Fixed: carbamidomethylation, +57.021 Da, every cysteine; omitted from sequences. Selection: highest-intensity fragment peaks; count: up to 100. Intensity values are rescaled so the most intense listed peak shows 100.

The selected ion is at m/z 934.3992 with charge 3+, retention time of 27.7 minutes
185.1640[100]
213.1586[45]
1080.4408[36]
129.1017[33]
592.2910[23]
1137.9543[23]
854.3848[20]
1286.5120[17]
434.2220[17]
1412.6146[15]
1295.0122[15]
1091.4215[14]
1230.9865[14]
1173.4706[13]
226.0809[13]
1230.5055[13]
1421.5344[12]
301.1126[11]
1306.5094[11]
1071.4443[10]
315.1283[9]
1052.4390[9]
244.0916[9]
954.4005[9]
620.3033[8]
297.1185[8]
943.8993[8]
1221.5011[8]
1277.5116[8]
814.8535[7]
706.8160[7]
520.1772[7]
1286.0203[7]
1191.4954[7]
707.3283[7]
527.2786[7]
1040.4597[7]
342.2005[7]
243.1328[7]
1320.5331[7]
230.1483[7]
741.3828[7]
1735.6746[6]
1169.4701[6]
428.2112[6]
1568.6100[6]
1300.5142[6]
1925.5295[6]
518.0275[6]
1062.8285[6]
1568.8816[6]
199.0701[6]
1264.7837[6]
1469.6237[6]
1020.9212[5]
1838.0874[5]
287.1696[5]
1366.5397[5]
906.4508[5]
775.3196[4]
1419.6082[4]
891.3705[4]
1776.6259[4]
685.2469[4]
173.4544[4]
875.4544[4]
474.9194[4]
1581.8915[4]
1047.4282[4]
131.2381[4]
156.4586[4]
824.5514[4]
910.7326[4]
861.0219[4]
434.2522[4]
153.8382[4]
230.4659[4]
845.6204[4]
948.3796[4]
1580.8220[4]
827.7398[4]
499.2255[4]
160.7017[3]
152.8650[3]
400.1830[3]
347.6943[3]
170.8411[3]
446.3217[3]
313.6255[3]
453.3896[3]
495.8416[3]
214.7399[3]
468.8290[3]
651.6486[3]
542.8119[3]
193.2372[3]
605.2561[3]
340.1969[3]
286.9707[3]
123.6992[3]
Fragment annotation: 434.2220 y4, 592.2910 y6 +GT, 854.3848 y8 +FN(deam), 1040.4597 y10 +AD, 1412.6146 y13 +TRD, 706.8160 y13++, 814.8535 y15++ +TD, 943.8993 y17++ +EE, 1080.4408 y20++ +GSE, 1137.9543 y21++ +D, 1230.5055 y23++ +NA, 1295.0122 y24++ +E, 213.1586 b2 +VI, 342.2005 b3 +E, 527.2786 b5 +NA, 1173.4706 b11, 1071.4443 y20-H2O++, 1221.5011 y23-H2O++, 1286.0203 y24-H2O++, 1286.5120 y24-NH3++, 185.1640 a2, 226.0809 internal EN-H2O, 230.1483 internal TK, 243.1328 internal IE, 244.0916 internal EN, 287.1696 internal GTK, 297.1185 internal ENA-H2O, 301.1126 internal NAD, 315.1283 internal ENA, 428.2112 internal IENA
Candidates:
1) VIENADGSEEETDTRDADFN(deam)GTKASE: 0.90
PTMs: deamidation on N20; Calculated mass: 2800.1795 Da; Error: -1.3 ppm; Intensity explained: 56%; Cleavages seen: 11 of 25; Protein: Myosin-11 (MYH11, P35749); Location: 1947-1972; Organism: Homo sapiens; Precursor neutral mass: 2800.176 Da; Residues whose order the peaks leave open: V1-I2, N4-A5, G7-E9, T12-D13, T14-D16, A17-D18, F19-N20, G21-T22, K23-E26

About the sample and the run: Source organism: Homo sapiens. Sample conditions: clinical group: histologically normal; time: fetal; material: heart; extract: basic reversed-phase peptide fractionation; method: basic reversed-phase fractionation, LTQ Orbitrap Elite; fraction: 17. For these spectra the fragmentation method was HCD.